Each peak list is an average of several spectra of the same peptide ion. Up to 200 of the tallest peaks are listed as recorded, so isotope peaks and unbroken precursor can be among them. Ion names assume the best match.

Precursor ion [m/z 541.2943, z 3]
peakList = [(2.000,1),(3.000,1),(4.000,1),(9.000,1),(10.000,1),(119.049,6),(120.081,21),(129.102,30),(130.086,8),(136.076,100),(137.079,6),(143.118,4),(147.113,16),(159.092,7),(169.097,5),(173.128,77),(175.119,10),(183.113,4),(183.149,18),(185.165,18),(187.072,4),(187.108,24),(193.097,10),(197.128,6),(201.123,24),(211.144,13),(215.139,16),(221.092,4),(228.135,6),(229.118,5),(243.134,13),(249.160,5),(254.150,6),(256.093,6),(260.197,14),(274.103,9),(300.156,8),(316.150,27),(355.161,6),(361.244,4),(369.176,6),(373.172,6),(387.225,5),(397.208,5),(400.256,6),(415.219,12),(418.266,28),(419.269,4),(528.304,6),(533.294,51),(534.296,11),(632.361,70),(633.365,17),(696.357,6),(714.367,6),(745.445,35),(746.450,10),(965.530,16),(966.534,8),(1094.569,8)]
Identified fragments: 147.113 = y1 +K; 260.197 = y2 +L; 361.244 = y3 +T; 418.266 = y4 +G; 533.294 = y5 +D; 632.361 = y6 +V; 745.445 = y7 +L; 965.530 = y9 +GY; 1094.569 = y10 +E; 201.123 = b2 +SL; 316.150 = b3 +D; 415.219 = b4 +V; 528.304 = b5 +L; 714.367 = b7 +EG; 129.102 = y1-H2O; 130.086 = y1-NH3; 400.256 = y4-H2O; 183.113 = b2-H2O; 397.208 = b4-H2O; 696.357 = b7-H2O; 173.128 = a2; 387.225 = a4; 187.072 = internal EG; 193.097 = internal GY-CO; 197.128 = internal TL-H2O; 215.139 = internal TL; 221.092 = internal GY; 229.118 = internal LD; 243.134 = internal LE; 256.093 = internal DGT-H2O; 274.103 = internal DGT; 300.156 = internal LEG; 373.172 = internal VDGT; 136.076 = imm Y; 137.079 = imm Y iso1; 419.269 = y4 iso1; 534.296 = y5 iso1; 633.365 = y6 iso1; 746.450 = y7 iso1; 966.534 = y9 iso1
Peptide: SLDVLEGYLVDGTLK - confident
Calculated mass: 1620.8611 Da; Intensity explained: 82%; Bonds covered: 13 of 14; Source protein: Uncharacterized GST-like protein YibF (yibF, P0ACA1); Protein's organism: Escherichia coli; Stretches of unproven order: S1-L2

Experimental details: Species: Escherichia coli. The spectra were recorded with HCD fragmentation.